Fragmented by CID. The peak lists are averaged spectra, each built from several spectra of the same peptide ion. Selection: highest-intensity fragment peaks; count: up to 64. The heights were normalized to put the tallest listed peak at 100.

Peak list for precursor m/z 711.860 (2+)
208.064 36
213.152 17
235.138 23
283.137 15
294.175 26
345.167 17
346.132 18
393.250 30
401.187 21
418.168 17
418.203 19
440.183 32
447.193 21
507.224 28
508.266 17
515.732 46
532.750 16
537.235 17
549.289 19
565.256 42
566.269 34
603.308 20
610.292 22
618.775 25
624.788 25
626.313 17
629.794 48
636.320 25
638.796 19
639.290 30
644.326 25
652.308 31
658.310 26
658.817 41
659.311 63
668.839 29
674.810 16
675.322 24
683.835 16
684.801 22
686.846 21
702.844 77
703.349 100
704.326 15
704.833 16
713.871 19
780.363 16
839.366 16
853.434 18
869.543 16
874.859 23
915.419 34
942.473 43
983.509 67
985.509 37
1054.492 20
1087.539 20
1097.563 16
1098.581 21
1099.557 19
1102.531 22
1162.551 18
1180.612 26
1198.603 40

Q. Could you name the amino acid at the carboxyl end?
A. Residue: lysine (K).

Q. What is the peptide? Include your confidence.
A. SHTNPLHQDVFK
Match confidence: very strong

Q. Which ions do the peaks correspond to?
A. 294.18 = y_2, 393.25 = y_3, 440.18 = b_4, 507.22 = b_9-NH3²⁺, 508.27 = y_4, 515.73 = b_9²⁺, 537.24 = b_5, 549.29 = y_9²⁺, 565.26 = b_10²⁺, 629.79 = b_11-H2O²⁺, 636.32 = y_5, 638.80 = b_11²⁺, 659.31 = y_11-H2O²⁺, 702.84 = prec-H2O²⁺, 703.35 = prec-NH3²⁺, 915.42 = b_8, 983.51 = y_8, 1097.56 = y_9, 1098.58 = y_9+i, 1180.61 = y_10-H2O, 1198.60 = y_10

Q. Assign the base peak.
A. m/z 703.349 is prec-NH3²⁺: the whole peptide after loss of ammonia.